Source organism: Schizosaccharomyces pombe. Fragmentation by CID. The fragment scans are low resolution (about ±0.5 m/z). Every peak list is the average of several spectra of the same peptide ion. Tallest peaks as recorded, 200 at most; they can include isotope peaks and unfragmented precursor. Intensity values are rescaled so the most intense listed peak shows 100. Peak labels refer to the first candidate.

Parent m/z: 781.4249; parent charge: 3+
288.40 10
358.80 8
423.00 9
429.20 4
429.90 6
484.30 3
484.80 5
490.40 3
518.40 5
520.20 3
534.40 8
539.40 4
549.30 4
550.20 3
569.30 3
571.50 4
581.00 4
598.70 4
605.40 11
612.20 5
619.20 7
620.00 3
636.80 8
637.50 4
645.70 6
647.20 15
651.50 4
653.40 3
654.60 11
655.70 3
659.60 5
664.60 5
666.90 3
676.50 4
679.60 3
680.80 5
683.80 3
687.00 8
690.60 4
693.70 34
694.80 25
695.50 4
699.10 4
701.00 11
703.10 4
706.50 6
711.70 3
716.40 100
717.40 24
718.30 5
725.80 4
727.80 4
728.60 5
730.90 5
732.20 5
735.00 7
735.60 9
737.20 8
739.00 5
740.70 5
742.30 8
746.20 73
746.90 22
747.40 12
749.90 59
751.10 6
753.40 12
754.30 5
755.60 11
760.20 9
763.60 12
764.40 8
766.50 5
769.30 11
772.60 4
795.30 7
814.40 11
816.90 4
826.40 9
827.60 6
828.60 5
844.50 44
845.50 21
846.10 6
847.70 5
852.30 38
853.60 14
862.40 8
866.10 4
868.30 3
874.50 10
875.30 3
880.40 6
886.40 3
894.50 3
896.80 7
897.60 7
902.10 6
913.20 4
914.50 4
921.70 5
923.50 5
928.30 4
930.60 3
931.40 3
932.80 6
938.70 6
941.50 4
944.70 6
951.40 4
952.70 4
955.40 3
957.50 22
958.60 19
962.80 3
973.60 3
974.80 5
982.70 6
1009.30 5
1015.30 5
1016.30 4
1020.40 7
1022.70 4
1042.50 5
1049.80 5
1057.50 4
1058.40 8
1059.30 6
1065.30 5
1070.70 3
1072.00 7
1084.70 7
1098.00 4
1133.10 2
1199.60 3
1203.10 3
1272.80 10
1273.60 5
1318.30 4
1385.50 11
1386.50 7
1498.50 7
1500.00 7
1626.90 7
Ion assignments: 288.40 -> y2; 490.40 -> y4; 716.40 -> y6; 358.80 -> y6^2+; 844.50 -> y7; 423.00 -> y7^2+; 957.50 -> y8; 1070.70 -> y9; 1199.60 -> y10; 746.20 -> y12^2+; 654.60 -> b6; 753.40 -> b7; 852.30 -> b8; 1272.80 -> b11; 693.70 -> b12^2+; 749.90 -> b13^2+; 1626.90 -> b14; 814.40 -> b14^2+; 826.40 -> y7-H2O; 735.60 -> b7-H2O; 853.60 -> b15-H2O^2+; 655.70 -> b6 13C; 717.40 -> y6 13C; 754.30 -> b7 13C; 827.60 -> y7-H2O 13C; 845.50 -> y7 13C
Best hit: LLADQIVVYQEIIQPESDIR - firm, 99%
Modifications: none; Elemental formula: C105H172N26O34; Calculated monoisotopic mass: 2341.2529 Da; Bond coverage: 10 of 19; From protein: Rho-GTPase-activating protein 8 (rga8, Q09697); Organism: Schizosaccharomyces pombe